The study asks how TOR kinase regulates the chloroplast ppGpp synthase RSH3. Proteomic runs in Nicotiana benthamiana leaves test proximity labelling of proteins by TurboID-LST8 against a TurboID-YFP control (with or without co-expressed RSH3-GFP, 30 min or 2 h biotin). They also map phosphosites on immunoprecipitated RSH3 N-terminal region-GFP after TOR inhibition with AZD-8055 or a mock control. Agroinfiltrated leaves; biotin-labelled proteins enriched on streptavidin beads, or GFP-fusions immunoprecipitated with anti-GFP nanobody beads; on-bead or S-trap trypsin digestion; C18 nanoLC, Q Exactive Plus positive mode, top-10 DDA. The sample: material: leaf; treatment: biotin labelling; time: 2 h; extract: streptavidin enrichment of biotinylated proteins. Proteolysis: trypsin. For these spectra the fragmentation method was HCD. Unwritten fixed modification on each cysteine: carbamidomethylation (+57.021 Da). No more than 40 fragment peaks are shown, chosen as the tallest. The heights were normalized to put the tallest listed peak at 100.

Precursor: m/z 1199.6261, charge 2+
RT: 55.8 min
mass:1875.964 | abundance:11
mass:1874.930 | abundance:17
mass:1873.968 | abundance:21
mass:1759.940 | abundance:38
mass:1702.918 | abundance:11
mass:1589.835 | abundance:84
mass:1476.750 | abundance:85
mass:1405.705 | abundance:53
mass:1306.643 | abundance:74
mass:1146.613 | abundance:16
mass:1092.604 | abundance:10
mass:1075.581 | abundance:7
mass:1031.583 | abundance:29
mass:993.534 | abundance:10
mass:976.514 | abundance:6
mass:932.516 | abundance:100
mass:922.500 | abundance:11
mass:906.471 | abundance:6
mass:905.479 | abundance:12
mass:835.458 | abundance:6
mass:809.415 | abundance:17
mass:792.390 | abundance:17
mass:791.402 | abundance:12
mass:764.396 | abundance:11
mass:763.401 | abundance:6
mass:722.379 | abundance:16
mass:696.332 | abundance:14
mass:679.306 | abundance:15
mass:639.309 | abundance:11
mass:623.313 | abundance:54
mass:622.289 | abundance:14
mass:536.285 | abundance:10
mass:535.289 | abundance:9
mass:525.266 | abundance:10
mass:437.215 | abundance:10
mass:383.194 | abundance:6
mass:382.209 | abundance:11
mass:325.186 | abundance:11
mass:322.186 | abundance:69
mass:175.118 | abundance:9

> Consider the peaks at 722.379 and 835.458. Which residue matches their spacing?
The gap is 113.079, which matches leucine or isoleucine (L/I), residue mass 113.084.

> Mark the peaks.
175.118 y1, 322.186 y2, 437.215 y3, 536.285 y4, 623.313 y5, 722.379 y6, 835.458 y7, 932.516 y8, 1031.583 y9, 1146.613 y10, 1306.643 y11, 1405.705 y12, 1476.750 y13, 1589.835 y14, 1702.918 y15, 1759.940 y16, 1873.968 y17, 525.266 b6, 639.309 b7, 696.332 b8, 809.415 b9, 922.500 b10, 993.534 b11, 1092.604 b12, 622.289 b7-NH3, 679.306 b8-NH3, 791.402 b9-H2O, 792.390 b9-NH3, 905.479 b10-NH3, 976.514 b11-NH3, 1075.581 b12-NH3, 325.186 int PLN, 382.209 int GPLN, 383.194 int DGPL

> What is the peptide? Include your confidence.
- AADGPLNGILAVCDVPLVSVDFR | 99%